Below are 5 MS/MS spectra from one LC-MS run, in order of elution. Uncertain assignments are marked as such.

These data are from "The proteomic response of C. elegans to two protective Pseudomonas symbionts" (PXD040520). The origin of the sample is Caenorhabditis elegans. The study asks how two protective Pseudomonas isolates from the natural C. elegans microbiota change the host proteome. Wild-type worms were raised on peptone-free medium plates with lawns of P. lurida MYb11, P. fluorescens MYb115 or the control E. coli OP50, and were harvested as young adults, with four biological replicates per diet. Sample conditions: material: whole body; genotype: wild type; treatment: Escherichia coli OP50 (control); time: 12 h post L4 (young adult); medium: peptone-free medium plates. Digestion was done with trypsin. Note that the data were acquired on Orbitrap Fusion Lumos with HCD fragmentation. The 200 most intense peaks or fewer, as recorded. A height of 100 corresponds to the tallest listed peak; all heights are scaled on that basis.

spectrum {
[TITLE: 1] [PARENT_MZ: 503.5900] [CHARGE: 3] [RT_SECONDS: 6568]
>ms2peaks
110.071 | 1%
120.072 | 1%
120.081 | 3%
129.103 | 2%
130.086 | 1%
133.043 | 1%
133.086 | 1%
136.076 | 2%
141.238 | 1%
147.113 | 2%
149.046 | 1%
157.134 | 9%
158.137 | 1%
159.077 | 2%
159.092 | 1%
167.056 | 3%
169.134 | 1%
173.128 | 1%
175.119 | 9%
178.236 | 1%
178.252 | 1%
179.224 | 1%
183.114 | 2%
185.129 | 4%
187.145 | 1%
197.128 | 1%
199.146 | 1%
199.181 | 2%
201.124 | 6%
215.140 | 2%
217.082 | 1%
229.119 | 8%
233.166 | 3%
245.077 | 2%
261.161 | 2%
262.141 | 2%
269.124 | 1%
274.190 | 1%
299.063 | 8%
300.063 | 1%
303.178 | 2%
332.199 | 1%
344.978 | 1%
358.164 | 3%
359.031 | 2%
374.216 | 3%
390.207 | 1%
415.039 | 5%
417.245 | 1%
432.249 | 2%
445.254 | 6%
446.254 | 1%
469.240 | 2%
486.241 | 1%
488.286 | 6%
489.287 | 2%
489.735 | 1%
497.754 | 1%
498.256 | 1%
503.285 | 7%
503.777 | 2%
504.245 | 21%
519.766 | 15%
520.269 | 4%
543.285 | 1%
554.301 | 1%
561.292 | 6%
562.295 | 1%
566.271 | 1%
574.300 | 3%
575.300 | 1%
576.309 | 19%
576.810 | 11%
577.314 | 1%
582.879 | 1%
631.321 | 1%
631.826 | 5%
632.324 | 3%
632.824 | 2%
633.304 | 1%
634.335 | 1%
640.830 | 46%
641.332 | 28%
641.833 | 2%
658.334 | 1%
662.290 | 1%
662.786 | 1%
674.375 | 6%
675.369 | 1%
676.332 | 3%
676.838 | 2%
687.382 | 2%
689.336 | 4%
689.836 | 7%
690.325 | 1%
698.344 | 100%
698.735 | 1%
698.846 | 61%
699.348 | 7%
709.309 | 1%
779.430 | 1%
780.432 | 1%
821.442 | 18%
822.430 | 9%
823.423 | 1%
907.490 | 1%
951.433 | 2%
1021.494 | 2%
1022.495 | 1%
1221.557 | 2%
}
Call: IDEITVELEAAQR + a sodium ion in place of a proton (+21.982 Da) (site open)
Reliability: 0.90
Source protein: Paramyosin (unc-15, P10567) | Measured neutral mass: 1507.748 Da
Annotation: y1+ = 175.119, int IT-CO = 187.145, int IT-H2O = 197.128, a2+ = 201.124, int IT = 215.140, int DE-CO = 217.082, b2+ = 229.119, int DE = 245.077, y2+ = 303.178, b3+ = 358.164, y3+ = 374.216, y4+ = 445.254, y4+ isotope = 446.254, y8++ = 469.240, y9++ = 519.766, y9++ isotope = 520.269, y5+ = 574.300, y5+ isotope = 575.300, y10++ = 576.309, y10++ isotope = 576.810, y10++ 2nd isotope = 577.314, y11-H2O++ = 631.826, y11-H2O++ isotope = 632.324, y11-H2O++ 2nd isotope = 632.824, y11++ = 640.830, y11++ isotope = 641.332, y11++ 2nd isotope = 641.833, y6+ = 687.382, y12-H2O++ = 689.336, y12-NH3++ = 689.836, y12++ = 698.344, y12++ isotope = 698.846, y12++ 2nd isotope = 699.348, y9-NH3+ = 1021.494, y9-NH3+ isotope = 1022.495

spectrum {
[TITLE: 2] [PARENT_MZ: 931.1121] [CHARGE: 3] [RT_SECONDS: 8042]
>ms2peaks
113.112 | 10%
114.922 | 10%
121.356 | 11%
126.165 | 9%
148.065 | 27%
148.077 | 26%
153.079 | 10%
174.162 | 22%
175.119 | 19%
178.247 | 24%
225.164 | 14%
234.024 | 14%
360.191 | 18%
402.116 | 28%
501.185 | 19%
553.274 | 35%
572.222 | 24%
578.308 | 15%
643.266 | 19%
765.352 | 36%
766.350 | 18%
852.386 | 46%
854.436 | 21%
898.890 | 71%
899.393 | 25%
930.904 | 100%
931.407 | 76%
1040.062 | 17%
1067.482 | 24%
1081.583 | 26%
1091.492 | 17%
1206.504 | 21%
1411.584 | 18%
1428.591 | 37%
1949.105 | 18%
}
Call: APVYFIYVQPAIGSGC(+57.02)NTSPDSAGYR via the M+1 peak
Reliability: 0.90
Source protein: C-type LECtin (hrg-11.2, Q19853) | Measured neutral mass: 2790.314 Da (M+1 peak) | Stretches of unproven order: A1-F5, I6-Y7, V8-Q9, P10-I12, G13-C16, N17-T18, P20-D21, S22-Y25
Annotation: y1+ = 175.119, int PVY = 360.191, y5+ = 553.274, b5+ = 578.308, y7+ = 765.352, y7+ isotope = 766.350, y8+ = 852.386, b7+ = 854.436, y10+ = 1067.482, b9+ = 1081.583, y14-NH3+ = 1411.584, y14+ = 1428.591

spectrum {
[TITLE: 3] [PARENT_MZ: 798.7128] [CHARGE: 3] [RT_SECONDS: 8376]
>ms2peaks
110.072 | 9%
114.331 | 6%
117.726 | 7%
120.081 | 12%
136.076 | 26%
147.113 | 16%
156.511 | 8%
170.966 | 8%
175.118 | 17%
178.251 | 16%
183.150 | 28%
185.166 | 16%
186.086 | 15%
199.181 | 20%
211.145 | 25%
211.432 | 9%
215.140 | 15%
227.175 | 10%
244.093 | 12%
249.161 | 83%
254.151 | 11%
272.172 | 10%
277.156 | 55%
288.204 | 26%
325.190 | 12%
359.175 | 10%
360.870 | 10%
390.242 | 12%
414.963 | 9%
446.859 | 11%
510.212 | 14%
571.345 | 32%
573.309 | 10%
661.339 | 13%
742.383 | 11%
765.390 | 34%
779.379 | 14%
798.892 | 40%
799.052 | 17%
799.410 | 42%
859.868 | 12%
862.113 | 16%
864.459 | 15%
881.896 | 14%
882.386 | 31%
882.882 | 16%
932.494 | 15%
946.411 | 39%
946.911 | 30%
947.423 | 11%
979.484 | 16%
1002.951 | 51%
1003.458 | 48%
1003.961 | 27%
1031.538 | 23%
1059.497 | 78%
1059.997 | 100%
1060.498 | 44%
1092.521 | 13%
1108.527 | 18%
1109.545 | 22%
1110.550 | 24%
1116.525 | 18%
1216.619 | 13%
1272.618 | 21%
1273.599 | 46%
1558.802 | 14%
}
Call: YIILENTSGSVAEDVSNFEIR, carrying a potassium ion in place of a proton (+37.956 Da) at an undetermined site
Reliability: 0.40
Close rivals: another sequence or form [0.60]
Measured neutral mass: 2393.117 Da
Annotation: immonium F = 120.081, immonium Y = 136.076, y1+ = 175.118, int II-CO = 199.181, int II = 227.175, a2+ = 249.161, b2+ = 277.156, y2+ = 288.204, b3+ = 390.242, y5-NH3+ = 661.339, y6+ = 765.390, y7+ = 864.459, y17++ = 946.411, y17++ isotope = 946.911, y8+ = 979.484, y18++ = 1002.951, y18++ isotope = 1003.458, y18++ 2nd isotope = 1003.961, y19++ = 1059.497, y19++ isotope = 1059.997, y19++ 2nd isotope = 1060.498, y9+ = 1108.527

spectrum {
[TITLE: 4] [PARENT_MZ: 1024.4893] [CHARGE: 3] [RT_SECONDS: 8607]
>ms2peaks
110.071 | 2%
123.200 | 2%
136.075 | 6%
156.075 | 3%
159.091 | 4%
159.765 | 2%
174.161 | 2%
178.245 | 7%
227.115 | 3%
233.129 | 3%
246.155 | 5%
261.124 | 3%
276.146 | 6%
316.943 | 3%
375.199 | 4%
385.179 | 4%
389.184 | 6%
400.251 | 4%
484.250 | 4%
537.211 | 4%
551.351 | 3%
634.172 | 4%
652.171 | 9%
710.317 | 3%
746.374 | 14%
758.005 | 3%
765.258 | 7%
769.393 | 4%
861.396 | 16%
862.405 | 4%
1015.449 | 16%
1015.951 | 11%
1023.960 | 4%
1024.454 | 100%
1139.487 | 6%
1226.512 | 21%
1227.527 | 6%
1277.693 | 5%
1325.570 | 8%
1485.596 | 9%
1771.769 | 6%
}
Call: LTINPVQLSDAGTYIC(+57.02)VSDYN(+0.98)GNTVEAR
Reliability: 0.90
Source protein: Basement membrane proteoglycan (unc-52, Q06561) | Measured neutral mass: 3070.446 Da | Stretches of unproven order: L1-I15, D19-Y20, G22-V25, A27-R28
Annotation: immonium Y = 136.075, y2+ = 246.155, y3+ = 375.199, y7+ = 746.374, y8+ = 861.396, y8+ isotope = 862.405, y10+ = 1139.487, y11+ = 1226.512, y12+ = 1325.570, y13+ = 1485.596

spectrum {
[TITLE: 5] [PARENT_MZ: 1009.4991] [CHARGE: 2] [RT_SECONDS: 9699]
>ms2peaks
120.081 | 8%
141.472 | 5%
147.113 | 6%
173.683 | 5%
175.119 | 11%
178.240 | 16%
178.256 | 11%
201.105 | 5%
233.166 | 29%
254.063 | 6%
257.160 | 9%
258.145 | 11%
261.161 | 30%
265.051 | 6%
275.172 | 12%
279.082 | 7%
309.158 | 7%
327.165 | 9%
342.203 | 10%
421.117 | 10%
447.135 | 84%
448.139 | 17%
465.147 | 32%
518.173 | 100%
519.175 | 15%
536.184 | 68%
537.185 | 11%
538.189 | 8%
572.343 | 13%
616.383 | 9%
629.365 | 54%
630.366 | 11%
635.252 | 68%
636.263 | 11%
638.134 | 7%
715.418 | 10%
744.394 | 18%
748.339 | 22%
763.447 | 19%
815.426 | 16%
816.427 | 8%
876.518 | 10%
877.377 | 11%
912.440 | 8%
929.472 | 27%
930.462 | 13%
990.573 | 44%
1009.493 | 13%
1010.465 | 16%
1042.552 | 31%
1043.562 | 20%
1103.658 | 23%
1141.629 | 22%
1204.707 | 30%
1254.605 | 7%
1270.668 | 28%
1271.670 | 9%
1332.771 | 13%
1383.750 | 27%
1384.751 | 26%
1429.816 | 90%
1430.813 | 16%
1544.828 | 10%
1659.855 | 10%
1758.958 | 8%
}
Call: C(+39.99)YGTAVLEVLNADGPSIQK
Reliability: 0.70
Close rivals: another sequence or form [0.30]
Measured neutral mass: 2016.984 Da
Annotation: y1+ = 147.113, y2-H2O+ = 257.160, y2-NH3+ = 258.145, y2+ = 275.172, a2+ = 279.082, int VLE = 342.203, b4-H2O+ = 447.135, b4-H2O+ isotope = 448.139, b4+ = 465.147, b5-H2O+ = 518.173, b5-H2O+ isotope = 519.175, b5+ = 536.184, b5+ isotope = 537.185, b5+ 2nd isotope = 538.189, y5+ = 572.343, y6+ = 629.365, y6+ isotope = 630.366, b6+ = 635.252, y7+ = 744.394, b7+ = 748.339, y8+ = 815.426, y8+ isotope = 816.427, b8+ = 877.377, y9-NH3+ = 912.440, y9+ = 929.472, y10+ = 1042.552, y10+ isotope = 1043.562, y11+ = 1141.629, y12+ = 1270.668, y12+ isotope = 1271.670, y13+ = 1383.750, y13+ isotope = 1384.751